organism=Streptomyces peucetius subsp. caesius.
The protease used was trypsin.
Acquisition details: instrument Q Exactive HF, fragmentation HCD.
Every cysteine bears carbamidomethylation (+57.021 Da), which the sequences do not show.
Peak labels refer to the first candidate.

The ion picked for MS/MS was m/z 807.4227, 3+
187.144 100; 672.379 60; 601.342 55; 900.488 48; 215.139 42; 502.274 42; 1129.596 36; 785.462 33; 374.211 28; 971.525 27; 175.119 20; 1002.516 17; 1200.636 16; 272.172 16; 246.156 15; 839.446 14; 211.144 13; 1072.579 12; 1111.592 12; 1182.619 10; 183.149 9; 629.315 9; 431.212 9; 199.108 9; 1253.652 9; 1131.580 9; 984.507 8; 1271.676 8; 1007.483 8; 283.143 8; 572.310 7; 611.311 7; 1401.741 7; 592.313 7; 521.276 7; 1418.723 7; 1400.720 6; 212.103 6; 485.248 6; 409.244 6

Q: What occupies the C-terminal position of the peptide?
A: Arginine, R.

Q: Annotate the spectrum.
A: 175.119 y1 +R | 246.156 y2 +A | 374.211 y3 +Q | 502.274 y4 +Q | 601.342 y5 +V | 672.379 y6 +A | 785.462 y7 +L | 900.488 y8 +D | 971.525 y9 +A | 1072.579 y10 +T | 1129.596 y11 +G | 1200.636 y12 +A | 1271.676 y13 +A | 1418.723 y14 +F | 215.139 b2 +TL | 431.212 b4 +TD | 629.315 b6 +PT | 839.446 b8 +PL | 1002.516 b9 +Y | 485.248 y4-NH3 | 1111.592 y11-H2O | 1182.619 y12-H2O | 592.313 y12-NH3^2 | 1253.652 y13-H2O | 1400.720 y14-H2O | 611.311 b6-H2O | 984.507 b9-H2O | 1131.580 b10-H2O | 187.144 a2 | 183.149 internal PL-CO | 199.108 internal PT | 211.144 internal PL | 409.244 internal PTPL | 521.276 internal PLYF | 572.310 internal PTPLY

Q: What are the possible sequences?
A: TLTDPTPLYFAAGTADLAVQQAR
Posterior probability: 0.99
Lower-ranked matches: none found